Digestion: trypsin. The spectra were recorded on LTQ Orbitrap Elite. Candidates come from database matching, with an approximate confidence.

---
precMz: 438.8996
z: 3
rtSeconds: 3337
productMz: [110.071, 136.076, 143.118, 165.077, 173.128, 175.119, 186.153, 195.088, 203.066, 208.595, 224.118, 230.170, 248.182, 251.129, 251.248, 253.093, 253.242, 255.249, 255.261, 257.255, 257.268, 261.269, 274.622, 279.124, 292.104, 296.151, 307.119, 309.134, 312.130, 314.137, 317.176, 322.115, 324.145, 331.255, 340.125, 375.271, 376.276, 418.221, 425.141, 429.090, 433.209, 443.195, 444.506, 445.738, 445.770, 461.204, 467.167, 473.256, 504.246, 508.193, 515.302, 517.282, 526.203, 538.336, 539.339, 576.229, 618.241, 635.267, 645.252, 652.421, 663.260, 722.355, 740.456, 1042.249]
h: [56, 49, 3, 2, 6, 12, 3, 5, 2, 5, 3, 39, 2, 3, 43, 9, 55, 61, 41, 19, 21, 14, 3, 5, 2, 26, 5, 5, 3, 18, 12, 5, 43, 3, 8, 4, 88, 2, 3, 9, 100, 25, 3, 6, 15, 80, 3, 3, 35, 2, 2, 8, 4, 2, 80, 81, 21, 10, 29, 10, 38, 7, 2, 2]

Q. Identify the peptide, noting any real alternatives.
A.
* HWHDSLYK[TMT6plex]	99%

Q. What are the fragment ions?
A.
- immonium H, 110.071
- immonium Y, 136.076
- internal-DS, 203.066
- tag ion, 230.170
- internal-HD, 253.093
- a2, 296.151
- internal-HDS-H2O, 322.115
- b2, 324.145
- internal-HDS, 340.125
- y1, 376.276
- a3, 433.209
- b3-H2O, 443.195
- b3, 461.204
- internal-WHDS, 526.203
- y2, 539.339
- b4, 576.229
- a5, 635.267
- b5-H2O, 645.252
- y3, 652.421
- b5, 663.260

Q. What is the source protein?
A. Serpin domain-containing protein (A0A3Q2DLZ7), residues 286 to 293.

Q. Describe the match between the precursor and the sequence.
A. The calculated m/z equals 438.8979; accordingly, the error equals +3.8 ppm.

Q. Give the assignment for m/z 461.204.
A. m/z 461.204 corresponds to b3, i.e. the first 3 residues (HWH), charge 1+.

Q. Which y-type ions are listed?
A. y1, y2 and y3.